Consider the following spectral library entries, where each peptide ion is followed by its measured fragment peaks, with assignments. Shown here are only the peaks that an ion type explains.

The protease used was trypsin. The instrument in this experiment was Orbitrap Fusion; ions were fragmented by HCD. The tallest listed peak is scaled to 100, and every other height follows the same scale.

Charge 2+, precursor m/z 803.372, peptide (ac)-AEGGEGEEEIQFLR
175.119(24) [y1]
187.071(20) [internal-EG]
244.093(16) [internal-EGG]
288.204(12) [y2]
300.119(35) [b3]
357.139(16) [b4]
373.135(13) [internal-EGGE]
435.272(34) [y3]
563.330(35) [y4]
676.417(22) [y5]
805.453(18) [y6]
934.500(50) [y7]
1063.538(23) [y8]
1120.566(100) [y9]
1249.610(14) [y10]
1306.622(15) [y11]
Confidence: 99%

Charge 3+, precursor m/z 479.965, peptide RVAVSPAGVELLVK
129.102(24) [y1-18]
130.086(15) [y1-17]
147.113(12) [y1]
246.182(18) [y2]
286.139(13) [internal-GVE]
356.218(11) [internal-ELL]
398.287(21) [a4]
399.225(15) [internal-GVEL]
426.283(27) [b4]
454.231(9) [internal-PAGVE]
463.292(16) [y9(2+)]
472.350(10) [y4]
485.319(16) [a5]
495.305(74) [b5-18]
513.315(100) [b5]
601.393(18) [y5]
738.428(20) [b8]
757.483(36) [y7]
828.522(24) [y8]
Confidence: 99%